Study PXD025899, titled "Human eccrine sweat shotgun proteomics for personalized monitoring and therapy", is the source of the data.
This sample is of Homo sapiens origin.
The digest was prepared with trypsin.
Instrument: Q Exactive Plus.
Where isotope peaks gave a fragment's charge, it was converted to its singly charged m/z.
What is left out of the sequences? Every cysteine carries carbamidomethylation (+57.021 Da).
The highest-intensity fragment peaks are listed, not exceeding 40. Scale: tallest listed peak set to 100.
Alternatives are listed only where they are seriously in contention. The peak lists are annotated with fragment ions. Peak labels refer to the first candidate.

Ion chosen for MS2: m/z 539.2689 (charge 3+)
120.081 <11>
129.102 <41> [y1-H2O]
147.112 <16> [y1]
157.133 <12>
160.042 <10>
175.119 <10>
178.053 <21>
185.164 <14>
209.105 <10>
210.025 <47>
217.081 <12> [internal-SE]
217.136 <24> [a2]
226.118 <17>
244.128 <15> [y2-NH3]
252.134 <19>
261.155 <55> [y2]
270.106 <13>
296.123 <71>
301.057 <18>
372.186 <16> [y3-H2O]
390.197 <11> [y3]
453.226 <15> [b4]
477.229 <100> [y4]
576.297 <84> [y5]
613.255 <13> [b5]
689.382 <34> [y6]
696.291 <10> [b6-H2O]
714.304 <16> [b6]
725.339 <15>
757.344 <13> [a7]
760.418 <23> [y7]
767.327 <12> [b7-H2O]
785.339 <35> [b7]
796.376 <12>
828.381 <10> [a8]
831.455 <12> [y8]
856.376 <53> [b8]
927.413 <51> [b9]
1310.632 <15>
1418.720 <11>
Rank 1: MIAHCTAAALVSENK
P(correct): 0.99
Mods: only the fixed ones; Formula: C67H114N20O22S2; Share of listed intensity explained: 67%; Bonds covered: 11 of 14; Source protein: Histidine ammonia-lyase (HAL, P42357); Protein positions: 497-511; Protein's organism: Homo sapiens; Measured neutral mass: 1614.785 Da; Peptide ends: one end was not made by the enzyme; Order not fixed by the main ion series: M1-H4